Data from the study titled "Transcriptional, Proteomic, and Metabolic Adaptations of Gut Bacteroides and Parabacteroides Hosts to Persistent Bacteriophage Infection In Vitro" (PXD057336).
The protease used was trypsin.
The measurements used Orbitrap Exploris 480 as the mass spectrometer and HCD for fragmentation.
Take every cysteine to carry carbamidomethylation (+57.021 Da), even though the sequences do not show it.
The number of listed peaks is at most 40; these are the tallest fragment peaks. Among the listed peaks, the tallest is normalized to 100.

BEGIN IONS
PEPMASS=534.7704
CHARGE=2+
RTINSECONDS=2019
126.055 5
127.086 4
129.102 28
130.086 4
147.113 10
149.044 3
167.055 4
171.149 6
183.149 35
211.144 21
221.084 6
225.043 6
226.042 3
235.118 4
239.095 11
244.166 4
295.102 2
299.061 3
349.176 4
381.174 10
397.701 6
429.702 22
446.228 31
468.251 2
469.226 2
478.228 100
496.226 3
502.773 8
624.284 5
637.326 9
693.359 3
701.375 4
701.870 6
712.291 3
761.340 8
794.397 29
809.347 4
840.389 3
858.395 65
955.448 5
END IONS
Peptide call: LPPHQM(+15.99)AMK
Confidence: tentative, 60%
Also possible: LPPHQMAM(+15.99)K, speculative, 35%
Observed mass: 1067.526 Da
What each peak is under the best match: y1 at 147.113, y4 at 496.226, y5 at 624.284, y6 at 761.340, y6^2 at 381.174, y7 at 858.395, y7^2 at 429.702, y8 at 955.448, y8^2 at 478.228, b2 at 211.144, y1-H2O at 129.102, y1-NH3 at 130.086, y6-CH4SO^2 at 349.176, y7-CH4SO at 794.397, y7-CH4SO^2 at 397.701, y8-CH4SO^2 at 446.228, a2 at 183.149, precursor-CH4SO^2 at 502.773, int. PH at 235.118, int. PHQM(+15.99)AM at 712.291